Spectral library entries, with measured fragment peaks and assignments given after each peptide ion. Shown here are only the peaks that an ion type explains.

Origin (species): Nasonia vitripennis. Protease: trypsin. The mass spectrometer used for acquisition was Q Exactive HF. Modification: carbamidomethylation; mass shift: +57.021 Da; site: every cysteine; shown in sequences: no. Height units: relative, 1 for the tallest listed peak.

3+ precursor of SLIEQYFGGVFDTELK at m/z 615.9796
[129.1020,0.41] = y1-H2O+
[130.0849,0.07] = y1-NH3+
[136.0754,0.62] = immonium Y
[147.1127,0.21] = y1+
[157.0965,0.10] = int(GV)
[173.1281,0.63] = a2+
[183.1121,0.05] = b2-H2O+
[199.1802,0.12] = int(LI-CO)
[201.1229,0.31] = b2+
[214.1176,0.05] = int(GGV)
[215.1381,0.11] = int(IE-CO)
[227.1743,0.05] = int(LI)
[240.0962,0.13] = int(EQ-H2O)
[242.1851,0.04] = y2-H2O+
[243.1330,0.20] = int(IE)
[258.1079,0.19] = int(EQ)
[260.1958,0.25] = y2+
[263.1014,0.09] = int(FD)
[292.1267,0.04] = int(QY)
[314.2066,0.05] = b3+
[376.6907,0.09] = y6++
[389.2381,0.05] = y3+
[443.2484,0.05] = b4+
[490.2879,0.33] = y4+
[571.3029,0.13] = b5+
[605.3156,0.45] = y5+
[693.3359,0.05] = y12-H2O++
[706.3699,0.08] = a6+
[716.3611,0.06] = b6-H2O+
[734.3697,0.22] = b6+
[752.3807,1.00] = y6+
[851.4410,0.11] = y7+
[863.4182,0.04] = b7-H2O+
[908.4689,0.20] = y8+
[965.4926,0.70] = y9+
[967.4829,0.13] = a9+
[995.4734,0.04] = b9+
[1112.5560,0.17] = y10+
[1275.6309,0.04] = y11+
Chance of being right: 99%

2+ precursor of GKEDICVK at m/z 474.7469
[72.0813,0.10] = immonium V
[84.0447,0.04] = immonium E-H2O
[84.0812,0.17] = immonium K-NH3
[86.0969,0.12] = immonium L/I
[102.0552,0.04] = immonium E
[129.1021,1.00] = y1-H2O+
[130.0864,0.09] = y1-NH3+
[147.1124,0.19] = y1+
[169.0972,0.01] = b2-NH3+
[186.1228,0.06] = b2+
[246.1801,0.01] = y2+
[315.1658,0.01] = b3+
[519.2896,0.02] = y4+
[543.2741,0.01] = b5+
[634.3192,0.02] = y5+
[763.3644,0.08] = y6+
[802.3732,0.01] = b7+
Chance of being right: 95%

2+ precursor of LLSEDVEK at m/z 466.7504
[72.0814,0.03] = immonium V
[84.0812,0.16] = immonium K-NH3
[86.0968,1.00] = immonium L/I
[102.0550,0.03] = immonium E
[129.1021,0.15] = y1-H2O+
[130.0861,0.02] = y1-NH3+
[147.1123,0.06] = y1+
[199.1800,0.75] = a2+
[201.1228,0.01] = int(LS)
[217.0815,0.01] = int(SE)
[227.1747,0.17] = b2+
[258.1435,0.06] = y2-H2O+
[276.1540,0.09] = y2+
[332.1080,0.09] = int(SED)
[344.1437,0.01] = int(EDV)
[375.2208,0.06] = y3+
[431.1754,0.06] = int(SEDV)
[457.7419,0.01] = p-H2O++
[490.2494,0.06] = y4+
[619.2892,0.04] = y5+
[706.3236,0.65] = y6+
[801.3940,0.01] = y7-H2O+
[819.4064,0.12] = y7+
Chance of being right: 99%

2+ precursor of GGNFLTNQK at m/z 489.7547
[74.0605,0.15] = immonium T
[84.0449,0.11] = immonium Q-NH3
[84.0811,0.39] = immonium K-NH3
[86.0968,1.00] = immonium L/I
[87.0556,0.52] = a2+
[101.0709,0.14] = immonium Q
[115.0502,0.22] = b2+
[120.0807,0.43] = immonium F
[129.1021,0.66] = y1-H2O+
[130.0861,0.15] = y1-NH3+
[147.1125,0.38] = y1+
[229.0922,0.33] = b3+
[258.1435,0.18] = y2-NH3+
[275.1711,0.11] = y2+
[348.1645,0.17] = a4+
[372.1846,0.06] = y3-NH3+
[376.1609,0.08] = b4+
[389.2123,0.15] = y3+
[473.2317,0.09] = y4-NH3+
[586.3167,0.05] = y5-NH3+
[603.3445,0.40] = y5+
Chance of being right: 99%

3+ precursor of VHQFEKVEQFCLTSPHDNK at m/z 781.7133
[209.1399,0.10] = a2+
[237.1348,1.00] = b2+
[261.1564,0.24] = y2+
[365.1912,0.36] = b3+
[376.1843,0.08] = y3+
[513.2380,0.08] = y4+
[610.2925,0.45] = y5+
[679.3270,0.08] = y6-H2O+
[697.3259,0.34] = y6+
[716.8271,0.13] = b11++
[748.6912,0.13] = y18+++
[798.3736,0.30] = y7+
[906.9551,0.10] = b15-H2O++
[911.4472,0.26] = y8+
[1045.4982,0.33] = y17-NH3++
[1053.9905,0.26] = y17++
[1071.4937,0.26] = y9+
Chance of being right: 99%